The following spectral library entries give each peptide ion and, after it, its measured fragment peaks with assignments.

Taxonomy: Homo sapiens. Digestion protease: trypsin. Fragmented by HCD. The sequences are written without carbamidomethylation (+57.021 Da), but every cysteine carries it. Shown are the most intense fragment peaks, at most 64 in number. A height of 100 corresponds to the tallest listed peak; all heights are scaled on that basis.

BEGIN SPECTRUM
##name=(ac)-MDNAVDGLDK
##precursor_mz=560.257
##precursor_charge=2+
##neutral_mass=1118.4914
129.104;13 = y1-H2O,
130.087;3 = y1-NH3,
133.062;3,
136.077;8,
146.065;49 = a1,
147.114;10 = y1,
158.094;3,
171.114;4 = internal AV,
174.060;45 = b1,
185.057;10,
190.055;3,
202.084;9 = internal DN-CO,
212.067;2,
213.053;3,
226.121;3,
226.156;3,
230.079;46 = internal DN,
244.132;2 = y2-H2O,
256.096;3,
256.146;4,
262.142;26 = y2,
284.090;2,
284.140;17,
286.144;3 = internal AVD,
289.088;11 = b2,
301.117;14 = internal DNA,
333.193;4,
334.198;7,
337.153;7,
343.179;2,
355.165;27,
358.110;11,
375.136;4 = a3,
383.159;3,
401.169;12 = internal DGLD,
403.133;23 = b3,
407.947;2,
409.755;3,
412.238;3,
413.240;8,
430.249;7,
431.252;21,
432.251;37 = y4,
440.233;22,
473.781;3,
474.170;28 = b4,
500.242;4,
528.216;2,
529.270;9 = y5-H2O,
530.255;4 = y5-NH3,
541.339;23,
543.284;4,
547.277;100 = y5,
594.382;3,
628.335;3 = y6-H2O,
646.347;60 = y6,
717.383;24 = y7,
814.399;3 = y8-NH3,
831.428;14 = y8,
911.422;4,
926.789;2,
928.453;2 = y9-H2O,
929.431;21 = y9-NH3,
946.455;20 = y9
END SPECTRUM
Chance of being right: 99%

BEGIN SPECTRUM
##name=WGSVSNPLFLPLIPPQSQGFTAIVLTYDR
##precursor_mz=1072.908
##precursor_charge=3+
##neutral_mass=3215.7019
175.119;6 = y1,
183.149;3 = internal PL-CO,
211.144;5 = internal PL,
226.118;1 = internal PQ,
290.145;2 = y2,
323.171;3 = internal PPQ,
324.228;3 = internal LPL,
358.212;1 = internal PLF,
410.205;2 = internal PPQS,
453.209;8 = y3,
471.296;2 = internal PLFL,
520.252;2,
538.261;4 = internal PPQSQ,
541.277;2,
554.257;12 = y4,
595.281;1 = internal PPQSQG,
599.813;1,
614.256;2 = b6-NH3,
631.283;1 = b6,
654.360;2,
667.341;9 = y5,
681.433;1 = internal PLFLPL,
742.349;2,
766.409;8 = y6,
794.517;2,
825.389;1,
840.444;1,
841.426;1 = b8,
843.401;1,
848.437;2 = y15^2,
879.492;5 = y7,
882.486;1,
887.961;2 = y16-H2O^2,
888.460;4 = y16-NH3^2,
896.966;100 = y16^2,
914.439;1,
915.463;1,
950.531;3 = y8,
953.490;2,
954.005;1,
970.483;2 = b9-H2O,
971.473;2,
988.488;3 = b9,
1027.520;3,
1051.578;4 = y9,
1058.579;5 = y19^2,
1066.544;1,
1083.563;4 = b10-H2O,
1084.555;5 = b10-NH3,
1101.573;5 = b10,
1115.117;1 = y20^2,
1115.619;2 = y20^2 13C,
1126.590;2,
1198.641;2,
1239.689;1,
1255.668;4 = y11,
1294.684;1 = b12-NH3,
1311.714;3 = b12,
1406.783;3 = b13-H2O,
1407.779;4 = b13-NH3,
1424.793;8 = b13,
1470.762;2 = y13,
1618.803;1,
1792.918;3 = y16
END SPECTRUM
Chance of being right: 99%